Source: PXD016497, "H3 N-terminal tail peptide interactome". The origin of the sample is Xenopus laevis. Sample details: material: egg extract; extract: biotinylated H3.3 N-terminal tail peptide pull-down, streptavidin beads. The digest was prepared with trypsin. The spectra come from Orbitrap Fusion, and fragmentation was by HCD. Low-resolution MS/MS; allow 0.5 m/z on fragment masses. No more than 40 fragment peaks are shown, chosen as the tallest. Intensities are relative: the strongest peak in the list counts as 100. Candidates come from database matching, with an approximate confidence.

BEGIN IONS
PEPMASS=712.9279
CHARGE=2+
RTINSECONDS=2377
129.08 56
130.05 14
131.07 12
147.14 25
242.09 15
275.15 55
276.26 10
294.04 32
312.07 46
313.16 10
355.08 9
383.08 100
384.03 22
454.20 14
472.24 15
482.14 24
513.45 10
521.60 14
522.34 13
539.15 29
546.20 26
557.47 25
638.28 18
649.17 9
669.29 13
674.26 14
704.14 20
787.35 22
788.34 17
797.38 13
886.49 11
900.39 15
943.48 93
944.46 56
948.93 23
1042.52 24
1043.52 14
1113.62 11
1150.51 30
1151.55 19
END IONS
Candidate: (-17.03)-QTVAVGVIKGVDKK
ID confidence: almost certain
Alternatives: -
Modified residues: cyclisation to pyroglutamate on the N-terminus; Elemental formula: C64H113N17O19; Precursor mass error: +1.0 ppm; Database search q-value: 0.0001; Neutral mass: 1423.841 Da; Order taken from the database: Q1-V3, G10-D12
Labelled peaks: 129.08 -> y1-H2O | 147.14 -> y1 | 275.15 -> y2 | 294.04 -> b3-H2O | 312.07 -> b3 | 355.08 -> a4 | 383.08 -> b4 | 384.03 -> b4 iso1 | 454.20 -> a5 | 472.24 -> y9(2+) or y4-NH3 | 482.14 -> b5 | 539.15 -> b6 | 546.20 -> y5 | 557.47 -> y11(2+) | 638.28 -> b7 | 674.26 -> y6 | 704.14 -> p-H2O(2+) | 787.35 -> y7 | 886.49 -> y8 | 943.48 -> y9 | 944.46 -> y9 iso1 | 1042.52 -> y10 | 1043.52 -> y10 iso1 | 1113.62 -> y11 | 1150.51 -> b12 | 1151.55 -> b12 iso1